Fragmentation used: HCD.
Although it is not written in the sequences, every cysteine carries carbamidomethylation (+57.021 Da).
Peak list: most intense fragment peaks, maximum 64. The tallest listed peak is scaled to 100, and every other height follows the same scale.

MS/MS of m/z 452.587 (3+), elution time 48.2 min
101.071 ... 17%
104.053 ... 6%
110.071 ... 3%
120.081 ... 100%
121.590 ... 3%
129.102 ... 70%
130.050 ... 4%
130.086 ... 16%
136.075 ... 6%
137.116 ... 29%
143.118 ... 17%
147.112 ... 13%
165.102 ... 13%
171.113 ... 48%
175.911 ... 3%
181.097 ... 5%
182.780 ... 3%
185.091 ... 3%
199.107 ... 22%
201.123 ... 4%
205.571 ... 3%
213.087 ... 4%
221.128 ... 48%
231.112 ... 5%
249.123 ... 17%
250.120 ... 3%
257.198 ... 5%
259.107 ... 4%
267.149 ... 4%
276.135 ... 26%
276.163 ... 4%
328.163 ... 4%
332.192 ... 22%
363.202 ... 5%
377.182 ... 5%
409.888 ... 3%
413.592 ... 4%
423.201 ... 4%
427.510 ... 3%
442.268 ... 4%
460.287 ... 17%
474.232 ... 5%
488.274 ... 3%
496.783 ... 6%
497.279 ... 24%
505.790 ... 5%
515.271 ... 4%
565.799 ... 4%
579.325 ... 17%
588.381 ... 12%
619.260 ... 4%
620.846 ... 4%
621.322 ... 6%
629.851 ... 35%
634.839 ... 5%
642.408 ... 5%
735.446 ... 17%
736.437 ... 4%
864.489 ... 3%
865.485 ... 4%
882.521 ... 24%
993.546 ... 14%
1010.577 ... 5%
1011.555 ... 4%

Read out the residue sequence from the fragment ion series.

Precursor neutral mass is 1354.739 Da (m/z 452.587, charge state 3+).

From the C-terminus, the y series, with water plus one proton (19.018) as its origin:
y1 147.112: +128.094 = K
y3 332.192: +185.080 = perhaps A + N, or G + Q (order unknown)
y4 460.287: +128.095 = K
y5 588.381: +128.094 = K
y6 735.446: +147.065 = F
y7 882.521: +147.075 = F
y8 1010.577: +128.056 = Q
Intact peptide (MH+) less the final y ion: 345.17 = an unread stretch

b ladder from the N-terminus, baseline proton = 1.007:
b2 199.107: +198.100 = perhaps P + T (order unknown)
b4 474.232: +275.125 = perhaps F + Q, or K + M(+15.99) (order unknown)

b 199.107 plus y 1010.577 differs from the neutral mass plus two protons by 147.07 = F

What the steps support is [198.100 Da]FQFFKK[185.080 Da]K; they leave the rest open.

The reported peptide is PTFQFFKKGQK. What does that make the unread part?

PT weighs 198.100, for the gap of 198.100.
GQ weighs 185.080, for the gap of 185.080.
The peptide's calculated mass is 1354.740 Da.

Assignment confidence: confident
Peak assignments:
- 120.08: imm(F)
- 129.10: y1-H2O
- 221.13: internal-TF-CO
- 171.11: a2
- 629.85: y10 2+
- 276.14: internal-FQ
- 497.28: y8-NH3 2+
- 882.52: y7
- 199.11: b2
- 332.19: y3
- 579.33: y9 2+
- 101.07: imm(Q)
- 460.29: y4
- 735.45: y6
- 249.12: internal-TF
- 130.09: y1-NH3
- 993.55: y8-NH3
- 147.11: y1
- 588.38: y5
- 377.18: internal-TFQ
- 505.79: y8 2+
- 231.11: internal-TF-H2O
- 474.23: b4
- 181.10: b2-H2O
- 1010.58: y8
- 257.20: internal-KK
- 328.16: b3-H2O
- 620.85: y10-H2O 2+
- 423.20: internal-FQF
- 865.49: y7-NH3